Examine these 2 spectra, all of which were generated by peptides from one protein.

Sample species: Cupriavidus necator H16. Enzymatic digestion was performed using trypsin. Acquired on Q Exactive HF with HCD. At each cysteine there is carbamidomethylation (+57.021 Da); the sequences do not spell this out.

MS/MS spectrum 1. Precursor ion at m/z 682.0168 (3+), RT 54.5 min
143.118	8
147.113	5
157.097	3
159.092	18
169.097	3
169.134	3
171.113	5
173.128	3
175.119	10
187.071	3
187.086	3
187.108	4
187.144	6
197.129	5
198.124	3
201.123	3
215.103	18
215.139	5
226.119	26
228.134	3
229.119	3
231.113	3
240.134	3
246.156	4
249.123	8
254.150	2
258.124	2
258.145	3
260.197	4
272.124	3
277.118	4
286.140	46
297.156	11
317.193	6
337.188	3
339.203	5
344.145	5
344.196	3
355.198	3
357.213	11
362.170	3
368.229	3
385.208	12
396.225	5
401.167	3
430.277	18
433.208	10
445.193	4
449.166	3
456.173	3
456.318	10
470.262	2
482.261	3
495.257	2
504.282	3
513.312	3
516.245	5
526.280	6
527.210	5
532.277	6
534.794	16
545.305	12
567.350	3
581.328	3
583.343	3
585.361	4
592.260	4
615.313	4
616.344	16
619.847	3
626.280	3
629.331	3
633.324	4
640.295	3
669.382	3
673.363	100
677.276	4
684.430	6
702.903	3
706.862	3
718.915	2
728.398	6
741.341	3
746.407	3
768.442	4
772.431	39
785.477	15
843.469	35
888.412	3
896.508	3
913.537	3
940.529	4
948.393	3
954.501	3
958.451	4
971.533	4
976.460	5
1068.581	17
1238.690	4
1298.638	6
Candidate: VDAVFTIN[Deamidated]DPQAVGADLAAR, probability 98%
Interpreted peaks:
y7: 673.363
b3: 286.140
y8: 772.431
y9: 843.469
int PQ: 226.119
b2: 215.103
y4: 430.277
y11: 1068.581
y11++: 534.794
y6: 616.344
b4: 385.208
y5: 545.305
a4: 357.213
int PQA: 297.156
y1: 175.119
int DAVF: 433.208
int AV-CO: 143.118
int FT: 249.123
y11-NH3++: 526.280
y3: 317.193
y13: 1298.638
b7-H2O: 728.398
int TI-CO: 187.144
b5: 532.277
int IN[Deamidated]D: 344.145
int AV: 171.113
int TI: 215.139
int TI-H2O: 197.129
int PQAV: 396.225
b9: 976.460
a2: 187.108
y10: 971.533
b6-H2O: 615.313
b9-H2O: 958.451
b6: 633.324
int TIN[Deamidated]D: 445.193
y2: 246.156
int IN[Deamidated]: 229.119
int PQ-CO: 198.124
y7++: 337.188
int IN[Deamidated]-CO: 201.123
int DA: 187.071
a3: 258.145
a5: 504.282
b7: 746.407
int N[Deamidated]DPQ: 456.173
y10-NH3: 954.501
int AVG: 228.134
int FT-H2O: 231.113
int VG: 157.097

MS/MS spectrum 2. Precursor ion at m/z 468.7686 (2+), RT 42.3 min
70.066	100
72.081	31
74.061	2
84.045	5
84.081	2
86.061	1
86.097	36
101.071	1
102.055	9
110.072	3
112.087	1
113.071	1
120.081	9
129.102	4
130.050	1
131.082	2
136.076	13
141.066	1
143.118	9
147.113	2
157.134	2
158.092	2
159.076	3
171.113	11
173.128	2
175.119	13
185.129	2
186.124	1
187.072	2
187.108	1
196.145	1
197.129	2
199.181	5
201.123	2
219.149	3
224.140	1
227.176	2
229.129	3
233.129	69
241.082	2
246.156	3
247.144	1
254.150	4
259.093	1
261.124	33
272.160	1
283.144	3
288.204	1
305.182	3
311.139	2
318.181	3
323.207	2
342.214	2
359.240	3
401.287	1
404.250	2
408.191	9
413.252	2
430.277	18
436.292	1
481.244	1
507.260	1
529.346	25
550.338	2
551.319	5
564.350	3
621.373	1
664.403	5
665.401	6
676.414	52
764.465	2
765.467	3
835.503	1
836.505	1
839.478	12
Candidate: PYFVALAR, probability 99%
Interpreted peaks:
immonium P: 70.066
a2: 233.129
y6: 676.414
immonium L/I: 86.097
b2: 261.124
immonium V: 72.081
y5: 529.346
y4: 430.277
immonium Y: 136.076
y1: 175.119
y7: 839.478
int VA: 171.113
b3: 408.191
immonium F: 120.081
int VA-CO: 143.118
y3: 359.240
int FVA: 318.181
y2-NH3: 229.129
int FV-CO: 219.149
y2: 246.156
int YF-CO: 283.144
int AL-CO: 157.134
y3-NH3: 342.214
y1-NH3: 158.092
int YF: 311.139
int AL: 185.129
y4-NH3: 413.252
int FV: 247.144
int YFVA: 481.244
b4: 507.260
immonium R-NH3: 112.087

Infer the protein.
ABC transporter (frcB, Q0K137).

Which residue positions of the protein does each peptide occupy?
PYFVALAR (56-63), VDAVFTINDPQAVGADLAAR (226-245).

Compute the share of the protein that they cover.
covered=28; length=328 residues; coverage=9%